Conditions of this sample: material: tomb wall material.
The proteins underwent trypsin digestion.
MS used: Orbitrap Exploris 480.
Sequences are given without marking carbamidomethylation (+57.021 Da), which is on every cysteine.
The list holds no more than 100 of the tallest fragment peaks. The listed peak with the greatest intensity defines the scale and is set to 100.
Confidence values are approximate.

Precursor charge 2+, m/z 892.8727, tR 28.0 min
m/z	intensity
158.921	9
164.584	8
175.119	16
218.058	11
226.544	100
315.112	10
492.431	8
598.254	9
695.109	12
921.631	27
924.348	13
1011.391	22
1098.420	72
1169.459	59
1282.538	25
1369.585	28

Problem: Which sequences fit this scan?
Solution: CGPTSLASSCNESCVR
Reliability: 99%

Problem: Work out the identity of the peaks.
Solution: 175.12 is y1, 218.06 is b2, 315.11 is b3, 598.25 is b6-H2O, 924.35 is y7, 1011.39 is y8, 1098.42 is y9, 1169.46 is y10, 1282.54 is y11, 1369.59 is y12

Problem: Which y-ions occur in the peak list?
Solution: y1, y7, y8, y9, y10, y11 and y12.

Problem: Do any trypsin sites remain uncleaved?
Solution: None were missed.

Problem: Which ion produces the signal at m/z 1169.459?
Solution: The ion observed at m/z 1169.459 is y10. It represents the last 10 residues (ASSCNESCVR), charge 1+.